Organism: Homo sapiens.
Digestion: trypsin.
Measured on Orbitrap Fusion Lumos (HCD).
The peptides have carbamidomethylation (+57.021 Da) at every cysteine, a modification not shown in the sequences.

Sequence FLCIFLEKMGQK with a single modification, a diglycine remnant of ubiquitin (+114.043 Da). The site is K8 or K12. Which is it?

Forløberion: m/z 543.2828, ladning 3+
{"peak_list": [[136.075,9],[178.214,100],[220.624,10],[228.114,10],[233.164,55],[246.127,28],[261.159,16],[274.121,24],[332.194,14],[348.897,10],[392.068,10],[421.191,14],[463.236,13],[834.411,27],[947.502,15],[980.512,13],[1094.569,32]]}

The modification must be on K8, not on K12, to fit y3 at 332.194 and y4 at 463.236. The site is K8, and the peptide is written FLCIFLEK[GG]MGQK.

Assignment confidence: 0.99
Ion assignments:
a2 233.164
internal LC-28 246.127
b2 261.159
internal LC 274.121
y3 332.194
b3 421.191
y4 463.236
y6 834.411
y7 947.502
y8 1094.569